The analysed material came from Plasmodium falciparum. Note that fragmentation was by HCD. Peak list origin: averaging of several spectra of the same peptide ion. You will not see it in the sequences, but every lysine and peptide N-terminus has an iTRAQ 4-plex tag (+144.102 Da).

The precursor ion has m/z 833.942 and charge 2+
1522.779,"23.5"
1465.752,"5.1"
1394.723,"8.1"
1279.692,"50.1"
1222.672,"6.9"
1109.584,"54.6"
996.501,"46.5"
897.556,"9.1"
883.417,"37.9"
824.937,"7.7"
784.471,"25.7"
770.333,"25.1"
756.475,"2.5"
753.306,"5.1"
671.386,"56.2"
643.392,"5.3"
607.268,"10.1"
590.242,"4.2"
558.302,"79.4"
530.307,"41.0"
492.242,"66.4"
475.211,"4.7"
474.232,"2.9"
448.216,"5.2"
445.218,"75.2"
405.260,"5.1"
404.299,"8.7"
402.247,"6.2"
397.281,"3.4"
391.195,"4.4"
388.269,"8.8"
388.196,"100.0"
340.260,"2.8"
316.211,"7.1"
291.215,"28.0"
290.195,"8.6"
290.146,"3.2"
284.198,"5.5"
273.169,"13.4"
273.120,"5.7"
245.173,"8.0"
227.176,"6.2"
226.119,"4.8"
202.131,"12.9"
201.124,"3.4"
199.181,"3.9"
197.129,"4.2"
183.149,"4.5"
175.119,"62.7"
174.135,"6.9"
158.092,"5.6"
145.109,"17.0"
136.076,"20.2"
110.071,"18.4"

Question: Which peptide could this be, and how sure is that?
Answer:
#1 GADGIIIIYDTTDR, confident, 99%

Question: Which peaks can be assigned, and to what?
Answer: Y immonium (136.076); tag ion (145.109); y1-NH3 (158.092); a1 (174.135); y1 (175.119); internal II-CO (199.181); b1 (202.131); internal II (227.176); a2 (245.173); y2-NH3 (273.120); b2 (273.169); internal GII (284.198); y2 (290.146); internal III (340.260); b3 (388.196); y3 (391.195); internal GIII (397.281); b4 (445.218); y4-H2O (474.232); y4-NH3 (475.211); y4 (492.242); a5 (530.307); b5 (558.302); y5-NH3 (590.242); y5 (607.268); a6 (643.392); b6 (671.386); y6-NH3 (753.306); a7 (756.475); y6 (770.333); b7 (784.471); parent-H2O^2 (824.937); y7 (883.417); b8 (897.556); y8 (996.501); y9 (1109.584); y10 (1222.672); y11 (1279.692); y12 (1394.723); y13 (1465.752)